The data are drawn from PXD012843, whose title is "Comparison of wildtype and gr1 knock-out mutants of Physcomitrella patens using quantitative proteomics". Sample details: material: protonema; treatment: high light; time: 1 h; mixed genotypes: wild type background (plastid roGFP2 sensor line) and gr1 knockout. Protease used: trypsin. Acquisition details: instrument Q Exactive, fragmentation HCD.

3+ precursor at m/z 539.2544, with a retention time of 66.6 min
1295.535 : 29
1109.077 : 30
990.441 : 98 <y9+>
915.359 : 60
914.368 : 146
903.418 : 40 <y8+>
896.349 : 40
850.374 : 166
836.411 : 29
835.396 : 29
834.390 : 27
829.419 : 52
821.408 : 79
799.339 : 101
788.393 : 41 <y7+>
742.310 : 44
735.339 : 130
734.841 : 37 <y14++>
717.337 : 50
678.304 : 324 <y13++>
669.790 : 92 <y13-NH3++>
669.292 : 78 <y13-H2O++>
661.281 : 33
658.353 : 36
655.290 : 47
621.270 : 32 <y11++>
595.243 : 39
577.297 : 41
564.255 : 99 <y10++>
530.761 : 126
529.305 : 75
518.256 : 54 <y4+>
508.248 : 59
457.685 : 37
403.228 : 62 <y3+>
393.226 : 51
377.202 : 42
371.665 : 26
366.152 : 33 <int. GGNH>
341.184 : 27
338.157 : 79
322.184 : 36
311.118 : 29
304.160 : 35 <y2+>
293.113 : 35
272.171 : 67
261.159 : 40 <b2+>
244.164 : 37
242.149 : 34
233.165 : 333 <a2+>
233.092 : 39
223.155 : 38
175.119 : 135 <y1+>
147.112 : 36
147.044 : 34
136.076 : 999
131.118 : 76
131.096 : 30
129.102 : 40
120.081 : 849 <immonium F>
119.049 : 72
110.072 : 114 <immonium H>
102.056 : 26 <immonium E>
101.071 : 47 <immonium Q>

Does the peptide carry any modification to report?
Negative.

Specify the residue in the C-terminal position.
Arginine, symbol R.

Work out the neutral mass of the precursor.
(m/z − 1.00728) × 3 = 1614.741 Da.

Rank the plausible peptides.
FLGGNHSDAAQDVER [0.99]

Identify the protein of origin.
Imidazole glycerol phosphate synthase hisHF (LOC112291012, A9S2M5), residues 277 to 291.

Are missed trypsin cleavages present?
Zero.